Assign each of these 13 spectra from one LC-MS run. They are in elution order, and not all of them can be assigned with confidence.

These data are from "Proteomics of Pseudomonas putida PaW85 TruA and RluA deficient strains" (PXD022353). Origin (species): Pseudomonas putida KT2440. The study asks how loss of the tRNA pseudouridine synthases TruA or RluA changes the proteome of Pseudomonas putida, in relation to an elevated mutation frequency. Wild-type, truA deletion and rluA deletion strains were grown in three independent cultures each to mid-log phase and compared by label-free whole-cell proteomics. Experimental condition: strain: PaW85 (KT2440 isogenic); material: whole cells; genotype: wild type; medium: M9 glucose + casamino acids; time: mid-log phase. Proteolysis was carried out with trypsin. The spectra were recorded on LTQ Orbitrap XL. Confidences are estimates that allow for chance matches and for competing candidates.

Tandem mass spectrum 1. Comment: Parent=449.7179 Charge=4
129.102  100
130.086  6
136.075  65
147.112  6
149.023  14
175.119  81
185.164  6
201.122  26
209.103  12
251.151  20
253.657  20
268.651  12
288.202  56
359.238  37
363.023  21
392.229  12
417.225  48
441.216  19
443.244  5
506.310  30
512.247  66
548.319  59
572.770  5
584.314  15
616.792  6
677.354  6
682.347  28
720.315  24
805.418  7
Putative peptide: GGIHAGASSDHQEPYLR selected as M+1, strong, 90%
Modified residues: none | Matched intensity: 34% | Protein's organism: Pseudomonas putida
Peak assignments: y1 at 175.119 | y2 at 288.202 | y4 at 548.319 | y5 at 677.354 | y6 at 805.418 | y9++ at 572.770 | imm. Y at 136.075

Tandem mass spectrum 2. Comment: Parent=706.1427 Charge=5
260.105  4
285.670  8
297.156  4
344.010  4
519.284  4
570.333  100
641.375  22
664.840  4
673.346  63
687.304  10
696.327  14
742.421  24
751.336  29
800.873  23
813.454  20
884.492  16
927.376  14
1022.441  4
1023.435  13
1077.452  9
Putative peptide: MQTDTTRENPQAQVPQAADSNQDLAATAPGQLR selected as M+3, moderate, 80% or MQTDTTRENPQAQVPQAADSN[Deamidated]QDLAATAPGQLR selected as M+2, very weak, 5% or none of these, very weak, 15%
Protein's organism: Pseudomonas putida
Peak assignments (best match): y5 at 570.333 | y5++ at 285.670 | y6 at 641.375 | y7 at 742.421 | y8 at 813.454 | y9 at 884.492 | b2 at 260.105 | b9 at 1077.452 | b12++ at 687.304 | b13++ at 751.336 | b14++ at 800.873 | PQA internal at 297.156

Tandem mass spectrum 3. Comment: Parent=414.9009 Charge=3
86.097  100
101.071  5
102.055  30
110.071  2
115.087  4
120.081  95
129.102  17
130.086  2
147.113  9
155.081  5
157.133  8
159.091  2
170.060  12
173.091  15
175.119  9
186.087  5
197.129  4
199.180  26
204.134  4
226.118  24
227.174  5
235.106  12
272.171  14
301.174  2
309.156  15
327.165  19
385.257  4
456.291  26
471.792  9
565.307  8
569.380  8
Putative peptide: GQLDSTALAIPR selected as M+1, strong, 85% or GQLDATSLAIPR selected as M+1, very weak, 10%
Modified residues: none | Matched intensity: 34% | Protein's organism: Pseudomonas putida
Peak assignments (best match): y1 at 175.119 | y2 at 272.171 | y3 at 385.257 | y4 at 456.291 | y5 at 569.380 | b2 at 186.087 | imm. L/I at 86.097 | imm. Q at 101.071

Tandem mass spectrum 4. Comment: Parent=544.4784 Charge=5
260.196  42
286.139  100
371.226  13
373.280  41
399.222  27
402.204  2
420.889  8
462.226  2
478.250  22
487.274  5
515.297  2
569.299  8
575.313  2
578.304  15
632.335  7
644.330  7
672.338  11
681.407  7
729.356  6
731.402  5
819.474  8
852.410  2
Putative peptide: RRGEDIIDLSMGNPDGATPPHIVEK selected as M+1, weak, 60% or none of these, weak, 40%
Peak assignments: y7 at 819.474 | y12+++ at 420.889 | b8++ at 478.250 | b10++ at 578.304 | b12++ at 672.338 | b13++ at 729.356 | y9-H2O++ at 487.274 | b10-H2O++ at 569.299

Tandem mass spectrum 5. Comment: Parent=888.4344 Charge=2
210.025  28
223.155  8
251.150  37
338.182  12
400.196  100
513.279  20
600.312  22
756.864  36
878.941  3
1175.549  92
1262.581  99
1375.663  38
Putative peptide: YVHLSPEELMTHYR selected as M+1, strong, 90%
Modified residues: none | Matched intensity: 94% | Protein's organism: Pseudomonas putida
Peak assignments: y2 at 338.182 | y9 at 1175.549 | y10 at 1262.581 | y11 at 1375.663 | y12++ at 756.864 | b3 at 400.196 | b4 at 513.279 | b5 at 600.312 | HL-CO internal at 223.155 | HL internal at 251.150

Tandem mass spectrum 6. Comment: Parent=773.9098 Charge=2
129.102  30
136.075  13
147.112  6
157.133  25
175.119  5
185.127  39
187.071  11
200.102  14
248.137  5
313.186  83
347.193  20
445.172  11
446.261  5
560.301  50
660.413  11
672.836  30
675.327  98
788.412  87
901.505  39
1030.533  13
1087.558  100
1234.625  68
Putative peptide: LAQFGEILN[Deamidated]NVAEK, strong, 90% or LAQFGEILNN[Deamidated]VAEK, very weak, 10%
Modified residues: deamidation on N9 | Precursor error: +0.8 ppm | Matched intensity: 89% | Protein's organism: Pseudomonas putida
Peak assignments (best match): y1 at 147.112 | y3 at 347.193 | y4 at 446.261 | y5 at 560.301 | y6 at 675.327 | y7 at 788.412 | y9 at 1030.533 | y10 at 1087.558 | y11 at 1234.625 | b2 at 185.127 | b3 at 313.186 | y1-H2O at 129.102 | y12-H2O++ at 672.836 | a2 at 157.133 | GE internal at 187.071 | AQ internal at 200.102

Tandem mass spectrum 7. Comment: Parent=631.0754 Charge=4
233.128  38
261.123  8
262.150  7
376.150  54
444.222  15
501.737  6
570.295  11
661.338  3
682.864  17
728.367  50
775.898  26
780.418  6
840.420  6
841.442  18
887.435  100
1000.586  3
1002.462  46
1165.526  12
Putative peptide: NRDAITGLEGEGAQGAHDLGALVQK selected as M+1, weak, 60% or none of these, weak, 40%
Peak assignments: y14++ at 682.864 | y16++ at 775.898 | y17++ at 840.420 | b5 at 570.295 | b7 at 728.367 | b8 at 841.442

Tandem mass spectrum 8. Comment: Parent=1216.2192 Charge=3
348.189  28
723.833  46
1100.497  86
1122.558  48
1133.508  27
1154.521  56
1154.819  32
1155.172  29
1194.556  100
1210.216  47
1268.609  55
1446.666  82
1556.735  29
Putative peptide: AIYWNDDDKGTTYREEEIPADM[Oxidation]VELANEWR selected as M+1, weak, 60% or none of these, weak, 40%
Peak assignments: y12 at 1446.666 | y12++ at 723.833 | y18++ at 1133.508 | b3 at 348.189 | b18++ at 1100.497 | precursor-NH3+++ at 1210.216

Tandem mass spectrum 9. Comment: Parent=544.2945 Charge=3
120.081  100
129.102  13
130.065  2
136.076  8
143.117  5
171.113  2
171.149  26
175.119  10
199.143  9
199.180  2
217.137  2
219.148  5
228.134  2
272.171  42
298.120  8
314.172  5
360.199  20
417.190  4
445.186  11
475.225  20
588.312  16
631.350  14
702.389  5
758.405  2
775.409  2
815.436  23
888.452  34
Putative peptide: LNDSASLIGGLIDGQR selected as M+2, strong, 90%
Modified residues: none | Matched intensity: 24% | Protein's organism: Pseudomonas putida
Peak assignments: y1 at 175.119 | y3 at 360.199 | y4 at 475.225 | y5 at 588.312 | y8 at 815.436 | b2 at 228.134

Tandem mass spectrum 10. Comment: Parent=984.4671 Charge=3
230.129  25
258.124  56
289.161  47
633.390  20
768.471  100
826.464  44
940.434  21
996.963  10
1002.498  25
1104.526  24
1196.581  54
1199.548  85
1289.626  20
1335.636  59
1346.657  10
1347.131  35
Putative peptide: AWDGQGQTLIADLEWENGKQTGFDNR selected as M+2, weak, 55% or none of these, weak, 45%
Peak assignments: y2 at 289.161 | y16++ at 940.434 | y21++ at 1196.581 | b2 at 258.124 | a2 at 230.129

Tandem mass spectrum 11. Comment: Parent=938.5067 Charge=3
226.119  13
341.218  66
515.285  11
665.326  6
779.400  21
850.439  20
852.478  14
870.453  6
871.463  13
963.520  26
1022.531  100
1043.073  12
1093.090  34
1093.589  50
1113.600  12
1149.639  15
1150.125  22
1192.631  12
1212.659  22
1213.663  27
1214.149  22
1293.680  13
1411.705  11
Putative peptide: AWQQLTAAQRQEPQLVLAYAEQLR selected as M+2, strong, 85% or none of these, very weak, 15%
Modified residues: none | Matched intensity: 53% | Protein's organism: Pseudomonas putida
Peak assignments: y6 at 779.400 | y7 at 850.439 | y8 at 963.520 | y19++ at 1093.090 | y20++ at 1149.639 | y21++ at 1213.663 | b8 at 870.453 | b12 at 1411.705 | QLV internal at 341.218 | b8 isotope at 871.463 | y19++ isotope at 1093.589

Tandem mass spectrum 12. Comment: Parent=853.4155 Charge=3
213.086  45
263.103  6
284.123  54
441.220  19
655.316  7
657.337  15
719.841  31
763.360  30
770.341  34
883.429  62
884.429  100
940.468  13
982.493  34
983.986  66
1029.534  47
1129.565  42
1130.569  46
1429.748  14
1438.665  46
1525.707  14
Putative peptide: FDSAGISLGALSPEAHEALAEAMNR selected as M+1, weak, 60% or none of these, weak, 40%
Peak assignments: y13 at 1438.665 | y13++ at 719.841 | y14 at 1525.707 | y14++ at 763.360 | y18++ at 940.468 | y19++ at 983.986 | b2 at 263.103

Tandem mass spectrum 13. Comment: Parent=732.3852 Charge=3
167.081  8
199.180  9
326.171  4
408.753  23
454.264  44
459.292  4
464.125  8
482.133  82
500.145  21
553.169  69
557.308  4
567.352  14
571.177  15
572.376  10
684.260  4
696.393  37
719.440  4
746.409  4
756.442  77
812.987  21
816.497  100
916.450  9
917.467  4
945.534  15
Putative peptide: C[Pyro-carbamidomethyl]DGPSALPLDKLEPFLAQIK, very weak, 35% or none of these, moderate, 65%
Peak assignments: y4 at 459.292 | y5 at 572.376 | y6 at 719.440 | y7 at 816.497 | y7++ at 408.753 | y8 at 945.534 | y13++ at 756.442 | y14++ at 812.987 | b5 at 500.145 | b6 at 571.177 | b7 at 684.260 | b5-H2O at 482.133 | b6-H2O at 553.169 | PLD internal at 326.171 | PLDK internal at 454.264 | PFLAQ internal at 557.308 | PLDKL internal at 567.352 | PLDKLE internal at 696.393